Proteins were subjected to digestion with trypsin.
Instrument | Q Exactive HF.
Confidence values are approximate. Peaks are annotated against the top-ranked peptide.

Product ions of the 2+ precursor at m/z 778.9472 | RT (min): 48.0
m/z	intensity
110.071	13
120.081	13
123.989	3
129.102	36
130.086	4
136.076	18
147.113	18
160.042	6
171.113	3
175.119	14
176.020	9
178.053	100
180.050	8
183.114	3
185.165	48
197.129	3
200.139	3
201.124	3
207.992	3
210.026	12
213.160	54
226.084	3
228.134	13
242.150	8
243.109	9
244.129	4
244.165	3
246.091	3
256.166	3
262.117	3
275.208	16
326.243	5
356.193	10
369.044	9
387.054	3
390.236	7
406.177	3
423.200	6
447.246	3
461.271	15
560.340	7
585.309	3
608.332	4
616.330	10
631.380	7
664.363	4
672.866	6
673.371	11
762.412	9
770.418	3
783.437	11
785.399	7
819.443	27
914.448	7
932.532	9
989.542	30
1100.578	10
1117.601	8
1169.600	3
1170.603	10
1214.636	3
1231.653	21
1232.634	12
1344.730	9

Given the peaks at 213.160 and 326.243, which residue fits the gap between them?
Subtraction gives 113.083, which matches the residue mass of leucine or isoleucine (L/I) (113.084).

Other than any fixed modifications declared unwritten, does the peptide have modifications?
No, there is none to report.

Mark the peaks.
147.11: y1 +K | 275.21: y2 +K | 390.24: y3 +D | 461.27: y4 +A | 560.34: y5 +V | 631.38: y6 +A | 762.41: y7 +M | 819.44: y8 +G | 932.53: y9 +L | 989.54: y10 +G | 1117.60: y11 +Q | 1231.65: y12 +N | 616.33: y12^2+ | 1344.73: y13 +I | 672.87: y13^2+ | 213.16: b2 +IV | 326.24: b3 +I | 129.10: y1-18 | 130.09: y1-17 | 1100.58: y11-17 | 1214.64: y12-17 | 664.36: y13-17^2+ | 608.33: b6-17 | 185.17: a2 | 770.42: parent-17^2+ | 171.11: int GL | 200.14: int IN-28 | 228.13: int IN | 242.15: int AVA | 243.11: int NQ | 244.13: int DK | 356.19: int INQ

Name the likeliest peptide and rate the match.
  IVINQGLGMAVADKK - almost certain

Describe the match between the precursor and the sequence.
Calc. m/z 778.9451, error +2.7 ppm.

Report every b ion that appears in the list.
b2 and b3.